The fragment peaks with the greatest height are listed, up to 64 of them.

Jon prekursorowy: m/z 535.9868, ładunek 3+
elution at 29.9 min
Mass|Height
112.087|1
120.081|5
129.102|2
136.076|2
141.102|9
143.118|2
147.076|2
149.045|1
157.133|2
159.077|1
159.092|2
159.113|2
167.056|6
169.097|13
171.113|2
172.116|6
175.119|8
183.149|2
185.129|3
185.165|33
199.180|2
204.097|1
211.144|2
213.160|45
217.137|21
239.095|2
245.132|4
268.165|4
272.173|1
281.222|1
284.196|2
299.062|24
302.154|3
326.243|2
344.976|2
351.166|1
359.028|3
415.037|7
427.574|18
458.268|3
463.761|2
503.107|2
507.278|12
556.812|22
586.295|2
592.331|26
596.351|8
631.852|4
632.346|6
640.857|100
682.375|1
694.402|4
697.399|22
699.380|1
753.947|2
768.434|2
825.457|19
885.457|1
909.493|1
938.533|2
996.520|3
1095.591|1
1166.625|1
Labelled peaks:
- 175.119: y1 +R
- 458.268: y4 +PVS
- 463.761: y8^2
- 507.278: y9^2 +S
- 556.812: y10^2 +V
- 592.331: y11^2 +A
- 640.857: y12^2 +P
- 427.574: y12^3
- 697.399: y13^2 +L
- 753.947: y14^2 +L
- 213.160: b2 +VL
- 326.243: b3 +L
- 694.402: y6-NH3
- 909.493: y8-NH3
- 996.520: y9-NH3
- 1095.591: y10-NH3
- 1166.625: y11-NH3
- 631.852: y12-H2O^2
- 632.346: y12-NH3^2
- 185.165: a2
- 141.102: internal PA-CO
- 143.118: internal AV-CO
- 169.097: internal PA
- 171.113: internal AV
- 183.149: internal LP-CO
- 211.144: internal LP
- 268.165: internal PAV
- 112.087: imm(R-NH3)
Candidate peptides:
1. VLLPAVSSQPRPVSR (99%)
Formula: C71H124N22O20 | Theoretical neutral mass: 1604.9362 Da | Error: +1.5 ppm | Share of listed intensity explained: 71% | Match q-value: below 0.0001 | Measured neutral mass: 1604.939 Da

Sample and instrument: In terms of species, the sample is from Myxococcus xanthus DK 1622. The sample: strain: DK1622 derivative. Proteins were digested with trypsin. Which instrument? Q Exactive.